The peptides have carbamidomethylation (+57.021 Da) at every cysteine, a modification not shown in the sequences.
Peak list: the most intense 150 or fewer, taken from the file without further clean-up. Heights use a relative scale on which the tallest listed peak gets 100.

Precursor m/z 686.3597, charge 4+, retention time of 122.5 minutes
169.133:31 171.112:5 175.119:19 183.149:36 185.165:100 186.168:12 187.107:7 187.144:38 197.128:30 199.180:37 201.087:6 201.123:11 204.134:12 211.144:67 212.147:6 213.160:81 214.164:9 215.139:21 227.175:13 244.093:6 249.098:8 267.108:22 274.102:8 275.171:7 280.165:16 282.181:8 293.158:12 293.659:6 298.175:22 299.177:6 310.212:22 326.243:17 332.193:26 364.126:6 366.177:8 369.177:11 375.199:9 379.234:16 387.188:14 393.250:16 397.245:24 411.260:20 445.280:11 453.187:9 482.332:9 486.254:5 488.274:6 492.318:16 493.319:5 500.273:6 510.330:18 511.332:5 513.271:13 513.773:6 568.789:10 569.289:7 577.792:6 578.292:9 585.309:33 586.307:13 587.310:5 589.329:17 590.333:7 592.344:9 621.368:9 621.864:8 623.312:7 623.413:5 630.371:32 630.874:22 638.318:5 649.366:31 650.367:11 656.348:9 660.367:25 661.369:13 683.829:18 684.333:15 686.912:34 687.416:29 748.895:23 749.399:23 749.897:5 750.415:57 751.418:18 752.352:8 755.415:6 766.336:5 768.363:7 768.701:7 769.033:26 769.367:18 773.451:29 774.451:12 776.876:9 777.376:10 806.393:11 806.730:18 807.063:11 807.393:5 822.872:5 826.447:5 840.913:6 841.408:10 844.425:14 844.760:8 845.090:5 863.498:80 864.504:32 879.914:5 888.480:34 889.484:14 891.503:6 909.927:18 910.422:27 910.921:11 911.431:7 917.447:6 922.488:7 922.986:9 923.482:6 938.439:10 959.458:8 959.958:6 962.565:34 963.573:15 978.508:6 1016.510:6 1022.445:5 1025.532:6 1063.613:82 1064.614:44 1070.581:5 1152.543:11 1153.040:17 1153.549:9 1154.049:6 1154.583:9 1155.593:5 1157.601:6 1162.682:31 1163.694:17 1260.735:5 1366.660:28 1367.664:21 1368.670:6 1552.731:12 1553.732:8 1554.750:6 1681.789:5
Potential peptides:
1. IVLIGDTLVHEWPDEHDLATIAER [99%]
Mods: none
Monoisotopic mass: 2741.4024 Da
Matched intensity: 33%
Bond coverage: 17 of 23
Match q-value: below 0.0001
Source protein: NADP-dependent malic enzyme (maeB, Q5LWG9)
Protein positions: 590-613
Protein's organism: Ruegeria pomeroyi
Precursor neutral mass: 2741.410 Da
Order taken from the database: I1-V2, G5-L8, P13-D14, A22-E23
Assignments:
a2 185.165
b2 213.160
y8 888.480
y7 773.451
y12 1366.660
y15^2+ isotope 910.422
y6 660.367
y12 isotope 1367.664
y1 175.119
y12^2+ 683.829
y21^3+ isotope 806.730
y15^2+ 909.927
b3 326.243
y5 589.329
y20^2+ isotope 1153.040
y12^2+ isotope 684.333
y8 isotope 889.484
internal-IGDT 387.188
y9^2+ 513.271
y6 isotope 661.369
y13 1552.731
a2 isotope 186.168
y7 isotope 774.451
y20^2+ 1152.543
y15^2+ 2nd isotope 910.921
y21^3+ 806.393
y21^3+ 2nd isotope 807.063
y10-H2O^2+ 568.789
y13^2+ isotope 777.376
y3 375.199
internal-HEW 453.187
y20^2+ 2nd isotope 1153.549
b2 isotope 214.164
y13^2+ 776.876
y10 1154.583
y13 isotope 1553.732
internal-GDT 274.102
internal-VHE 366.177
y16^2+ 959.458
y10-H2O^2+ isotope 569.289
y13-NH3^2+ 768.363
y5 isotope 590.333
y12 2nd isotope 1368.670
y9 1025.532
y9^2+ isotope 513.773
y20^2+ 3rd isotope 1154.049
y16^2+ isotope 959.958
y4 488.274
y10^2+ 577.792
y21^3+ 3rd isotope 807.393
y10 isotope 1155.593
y14 1681.789
Another precursor seems to contribute: LPVTVITGFLGAGK, 2+, precursor 686.91. Ions: y2 204.134, b2 211.144, y3 275.171, b3 310.212, y4 332.193, b4 411.260, y5 445.280, b5 510.330, y6 592.344, b6 623.413, y7 649.366, y8 750.415, y9 863.498, y10 962.565, y11 1063.613, y12 1162.682

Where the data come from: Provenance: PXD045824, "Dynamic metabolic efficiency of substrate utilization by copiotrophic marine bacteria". Species listed for the study: Alteromonas macleodii and Ruegeria pomeroyi DSS-3. Recorded for this sample: strain: DSS-3; material: cells; medium: acetate. Proteins were proteolysed with trypsin. Spectrometer: Orbitrap Fusion.